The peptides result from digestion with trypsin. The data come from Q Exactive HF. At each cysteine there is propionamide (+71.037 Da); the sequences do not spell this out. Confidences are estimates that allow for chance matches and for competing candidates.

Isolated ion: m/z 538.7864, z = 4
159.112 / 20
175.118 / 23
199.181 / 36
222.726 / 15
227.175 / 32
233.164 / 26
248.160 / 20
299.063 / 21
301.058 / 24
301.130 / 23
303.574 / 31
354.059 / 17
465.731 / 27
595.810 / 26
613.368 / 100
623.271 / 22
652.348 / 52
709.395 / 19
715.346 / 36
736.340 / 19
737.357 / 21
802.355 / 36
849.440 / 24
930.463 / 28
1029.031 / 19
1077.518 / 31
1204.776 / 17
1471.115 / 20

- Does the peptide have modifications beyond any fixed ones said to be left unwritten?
  The answer is no.

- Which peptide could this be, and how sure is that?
  - YKDTDLLILFKEDYFTK 99%

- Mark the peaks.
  {"y2": 248.160, "y7^2": 465.731, "y9^2": 595.810, "b5": 623.271, "y10^2": 652.348, "b6": 736.340, "y6": 802.355, "b7": 849.440, "y7": 930.463, "y8": 1077.518}

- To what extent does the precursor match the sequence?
  Since the calculated m/z is 538.7858, the error works out to +1.2 ppm.

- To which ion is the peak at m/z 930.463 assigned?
  What appears at m/z 930.463 is y7, namely the last 7 residues (KEDYFTK), charge 1+.

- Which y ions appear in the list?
  y2, y6, y7, y8, y9 and y10.

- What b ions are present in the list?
  b5, b6 and b7.